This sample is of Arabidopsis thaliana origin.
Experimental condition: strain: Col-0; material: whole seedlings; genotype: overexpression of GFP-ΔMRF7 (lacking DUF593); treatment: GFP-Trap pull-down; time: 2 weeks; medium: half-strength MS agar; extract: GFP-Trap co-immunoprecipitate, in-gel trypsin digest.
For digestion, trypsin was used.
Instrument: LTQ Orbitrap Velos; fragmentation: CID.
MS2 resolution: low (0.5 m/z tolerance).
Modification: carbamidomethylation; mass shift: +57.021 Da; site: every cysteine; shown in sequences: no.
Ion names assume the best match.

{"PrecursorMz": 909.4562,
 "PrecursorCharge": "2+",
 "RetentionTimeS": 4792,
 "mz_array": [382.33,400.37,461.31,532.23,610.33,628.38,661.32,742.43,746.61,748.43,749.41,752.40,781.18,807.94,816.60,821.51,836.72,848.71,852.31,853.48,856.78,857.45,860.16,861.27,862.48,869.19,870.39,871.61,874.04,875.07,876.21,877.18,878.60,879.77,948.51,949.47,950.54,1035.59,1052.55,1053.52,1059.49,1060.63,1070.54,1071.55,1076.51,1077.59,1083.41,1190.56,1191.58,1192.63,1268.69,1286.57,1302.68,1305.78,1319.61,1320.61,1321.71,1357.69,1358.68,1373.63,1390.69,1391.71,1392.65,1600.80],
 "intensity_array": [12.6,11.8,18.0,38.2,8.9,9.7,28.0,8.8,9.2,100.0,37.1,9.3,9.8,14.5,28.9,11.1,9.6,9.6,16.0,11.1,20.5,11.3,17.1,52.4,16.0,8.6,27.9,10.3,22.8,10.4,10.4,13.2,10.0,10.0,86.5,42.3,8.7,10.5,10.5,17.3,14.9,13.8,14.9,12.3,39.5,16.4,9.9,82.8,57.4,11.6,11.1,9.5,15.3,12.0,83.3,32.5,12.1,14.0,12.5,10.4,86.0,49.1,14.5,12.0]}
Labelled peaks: -
Plausible peptides: not identified
Measured neutral mass: 1816.898 Da